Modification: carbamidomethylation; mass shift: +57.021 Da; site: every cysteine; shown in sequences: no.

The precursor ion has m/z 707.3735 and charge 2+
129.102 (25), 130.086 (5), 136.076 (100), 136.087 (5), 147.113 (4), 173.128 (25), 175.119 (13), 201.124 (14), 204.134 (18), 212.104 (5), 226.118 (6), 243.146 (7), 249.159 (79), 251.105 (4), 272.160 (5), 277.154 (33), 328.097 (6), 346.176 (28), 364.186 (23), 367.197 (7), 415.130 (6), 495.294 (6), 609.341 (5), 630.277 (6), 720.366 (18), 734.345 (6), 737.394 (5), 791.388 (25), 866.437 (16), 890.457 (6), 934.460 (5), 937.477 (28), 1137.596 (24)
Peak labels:
y1	147.113
y2	204.134
y3	367.197
y4	495.294
y5	609.341
y6	737.394
y7	866.437
y8	937.477
y10	1137.596
b2	277.154
b3	364.186
y1-18	129.102
y1-17	130.086
y6-17	720.366
b3-18	346.176
a2	249.159
internal SL-28	173.128
internal SL	201.124
internal NK	243.146
internal YS	251.105
internal SLA	272.160
imm(Y)	136.076
Sequences that fit:
1. LYSLAEQNKYGK, 0.99
Elemental formula: C64H100N16O20; Precursor mass error: +1.7 ppm; Matched intensity: 84%; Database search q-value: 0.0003; Order not fixed by the main ion series: L1-Y2

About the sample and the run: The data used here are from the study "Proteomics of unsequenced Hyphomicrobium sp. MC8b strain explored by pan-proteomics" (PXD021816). Origin (species): Hyphomicrobium sp. MC8b. Proteolytic enzyme: trypsin. The spectra were recorded on Q Exactive HF.